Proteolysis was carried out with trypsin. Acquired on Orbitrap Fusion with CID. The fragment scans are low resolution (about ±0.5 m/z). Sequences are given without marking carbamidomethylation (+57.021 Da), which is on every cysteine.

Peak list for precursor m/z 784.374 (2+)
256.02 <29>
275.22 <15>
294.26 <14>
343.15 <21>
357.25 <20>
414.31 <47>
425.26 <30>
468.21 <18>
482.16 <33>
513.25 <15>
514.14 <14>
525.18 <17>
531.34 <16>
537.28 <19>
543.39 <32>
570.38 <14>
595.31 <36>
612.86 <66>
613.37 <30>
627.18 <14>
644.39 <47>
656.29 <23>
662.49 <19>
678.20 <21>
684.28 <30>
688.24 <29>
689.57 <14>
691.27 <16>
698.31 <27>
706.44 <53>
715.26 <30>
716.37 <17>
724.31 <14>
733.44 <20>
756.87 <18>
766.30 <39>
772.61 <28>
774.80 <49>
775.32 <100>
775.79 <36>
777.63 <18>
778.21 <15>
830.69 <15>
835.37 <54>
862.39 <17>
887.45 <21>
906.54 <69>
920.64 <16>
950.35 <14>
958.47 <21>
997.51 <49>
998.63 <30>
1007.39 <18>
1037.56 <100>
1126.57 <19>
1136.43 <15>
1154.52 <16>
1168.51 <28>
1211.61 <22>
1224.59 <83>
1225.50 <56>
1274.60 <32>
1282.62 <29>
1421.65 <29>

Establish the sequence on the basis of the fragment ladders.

Since the precursor at m/z 784.374 has charge 2+, its neutral mass is 1566.733 Da.

The y series goes from the C-terminus, and its starting value is water plus a proton (19.018):
y ion 357.25: +338.23 = an unresolved gap
y ion 414.31: +57.06 = G
y ion 543.39: +129.08 = E
y ion 706.44: +163.05 = Y
y ion 835.37: +128.93 = E
y ion 906.54: +71.17 = A
y ion 1037.56: +131.02 = M
y ion 1168.51: +130.95 = M
y ion 1282.62: +114.11 = N
Remainder from the last y ion to MH+: 285.12 = possibly E + R, or V + W (order not shown)

Series: b; read from: N-terminus; start: a proton (1.007):
b ion 531.34: +530.33 = an unresolved gap
b ion 662.49: +131.15 = M
b ion 733.44: +70.95 = A
b ion 862.39: +128.95 = E
b ion 1154.52: +292.13 = possibly E + Y (order not shown)
b ion 1211.61: +57.09 = G
b ion 1421.65: +210.04 = possibly L/I + P (order not shown)
Final b -> MH+ less water: 128.08 = K/Q

These steps get as far as [285.12 Da]NMMAEYEG[210.04 Da](K/Q), leaving the gaps open.

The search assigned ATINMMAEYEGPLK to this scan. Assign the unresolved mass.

Gap 285.12 -> ATI (285.169)
Gap 210.04 -> PL (210.137)
Total: 1566.742 Da calculated, 1566.733 Da from the precursor.

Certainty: near certain
Annotated peaks: y3 357.25, y4 414.31, y5 543.39, y6 706.44, y7 835.37, y8 906.54, y9 1037.56, y10 1168.51, y11 1282.62, y12^2 698.31, b5 531.34, b6 662.49, b7 733.44, b8 862.39, b10 1154.52, b11 1211.61, b13 1421.65, b5-H2O 513.25, b6-H2O 644.39, b9-H2O 1007.39, b10-H2O 1136.43, a10 1126.57, precursor-H2O^2 775.32